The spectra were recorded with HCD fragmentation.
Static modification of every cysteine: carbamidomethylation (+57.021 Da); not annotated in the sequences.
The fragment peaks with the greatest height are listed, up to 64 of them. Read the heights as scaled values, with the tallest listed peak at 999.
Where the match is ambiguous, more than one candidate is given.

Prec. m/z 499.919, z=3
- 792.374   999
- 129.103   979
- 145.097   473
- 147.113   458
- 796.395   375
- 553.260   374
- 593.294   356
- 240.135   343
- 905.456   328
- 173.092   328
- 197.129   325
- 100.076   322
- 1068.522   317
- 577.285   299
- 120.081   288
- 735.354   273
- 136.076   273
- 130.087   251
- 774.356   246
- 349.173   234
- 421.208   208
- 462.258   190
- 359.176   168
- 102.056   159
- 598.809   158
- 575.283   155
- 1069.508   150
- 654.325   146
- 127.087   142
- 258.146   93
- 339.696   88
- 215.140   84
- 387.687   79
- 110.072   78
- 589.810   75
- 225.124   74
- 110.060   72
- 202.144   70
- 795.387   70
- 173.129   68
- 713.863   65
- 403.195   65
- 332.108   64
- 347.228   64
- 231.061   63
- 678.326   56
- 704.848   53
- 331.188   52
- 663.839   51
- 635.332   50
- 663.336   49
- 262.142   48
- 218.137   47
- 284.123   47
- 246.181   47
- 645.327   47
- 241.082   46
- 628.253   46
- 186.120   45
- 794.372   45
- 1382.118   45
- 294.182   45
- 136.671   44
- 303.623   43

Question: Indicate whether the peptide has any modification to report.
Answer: No, none to report.

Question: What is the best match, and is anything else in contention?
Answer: ATEKYLGGTDDTVK
Estimated confidence: 99%

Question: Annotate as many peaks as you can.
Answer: 147.113 [y1+]; 246.181 [y2+]; 347.228 [y3+]; 462.258 [y4+]; 577.285 [y5+]; 678.326 [y6+]; 735.354 [y7+]; 792.374 [y8+]; 905.456 [y9+]; 1068.522 [y10+]; 598.809 [y11++]; 663.336 [y12++]; 713.863 [y13++]; 173.092 [b2+]; 593.294 [b5+]; 129.103 [y1-H2O+]; 130.087 [y1-NH3+]; 359.176 [y7-H2O++]; 774.356 [y8-H2O+]; 387.687 [y8-H2O++]; 589.810 [y11-H2O++]; 654.325 [y12-H2O++]; 704.848 [y13-H2O++]; 284.123 [b3-H2O+]; 575.283 [b5-H2O+]; 145.097 [a2+]; 231.061 [int(DD)]; 240.135 [int(EK-H2O)]; 258.146 [int(EK)]; 332.108 [int(TDD)]; 403.195 [int(EKY-H2O)]; 421.208 [int(EKY)]; 102.056 [E immonium]; 136.076 [Y immonium]; 663.839 [y12++ isotope]

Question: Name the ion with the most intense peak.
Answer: m/z 792.374 is due to y8+, that is, the last 8 residues (GGTDDTVK), charge 1+.

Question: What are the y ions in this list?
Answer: y1, y2, y3, y4, y5, y6, y7, y8, y9, y10, y11, y12 and y13.